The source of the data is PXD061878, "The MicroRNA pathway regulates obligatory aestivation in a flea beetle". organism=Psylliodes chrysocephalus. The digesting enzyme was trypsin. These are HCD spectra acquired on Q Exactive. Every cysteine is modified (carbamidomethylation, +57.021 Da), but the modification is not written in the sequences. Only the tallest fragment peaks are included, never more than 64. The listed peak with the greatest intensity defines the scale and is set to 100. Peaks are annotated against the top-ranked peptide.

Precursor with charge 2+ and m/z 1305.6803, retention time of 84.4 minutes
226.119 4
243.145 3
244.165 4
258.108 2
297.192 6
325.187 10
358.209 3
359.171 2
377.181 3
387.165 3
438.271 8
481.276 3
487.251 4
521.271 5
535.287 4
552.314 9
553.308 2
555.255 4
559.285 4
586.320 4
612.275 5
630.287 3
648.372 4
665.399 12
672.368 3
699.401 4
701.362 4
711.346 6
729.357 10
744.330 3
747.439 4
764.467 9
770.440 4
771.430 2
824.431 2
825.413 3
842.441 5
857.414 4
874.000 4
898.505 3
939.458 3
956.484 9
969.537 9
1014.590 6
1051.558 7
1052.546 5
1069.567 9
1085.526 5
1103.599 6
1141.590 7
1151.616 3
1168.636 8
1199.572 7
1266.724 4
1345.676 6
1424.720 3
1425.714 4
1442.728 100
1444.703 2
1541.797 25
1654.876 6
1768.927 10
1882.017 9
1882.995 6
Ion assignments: 244.165 = y2; 358.209 = y3; 487.251 = y4; 586.320 = y5; 699.401 = y6; 770.440 = y7; 898.505 = y9; 969.537 = y10; 1141.590 = y12; 1345.676 = y14; 1442.728 = y15; 1541.797 = y16; 1654.876 = y17; 1768.927 = y18; 1882.017 = y19; 1103.599 = y23++; 258.108 = b3; 630.287 = b7; 729.357 = b8; 842.441 = b9; 956.484 = b10; 1069.567 = b11; 1168.636 = b12; 1424.720 = y15-H2O; 1425.714 = y15-NH3; 387.165 = b4-H2O; 555.255 = b6-H2O; 612.275 = b7-H2O; 711.346 = b8-H2O; 824.431 = b9-H2O; 939.458 = b10-NH3; 1051.558 = b11-H2O; 1052.546 = b11-NH3; 1151.616 = b12-NH3; 701.362 = a8; 226.119 = internal PAG; 325.187 = internal PAGV; 359.171 = internal PGFG; 438.271 = internal PAGVL; 552.314 = internal PAGVLN
Peptide call: EAGFPAGVLNIVPGFGDAGAALVENPK, 99%
Precursor mass error: -1.1 ppm
Matched intensity: 75%
Bond coverage: 18 of 26
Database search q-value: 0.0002
Taxon: Psylliodes chrysocephalus
Observed mass: 2609.346 Da
Residues whose order the peaks leave open: E1-G3, P5-G7, G14-F15, G16-D17, G19-A20, P26-K27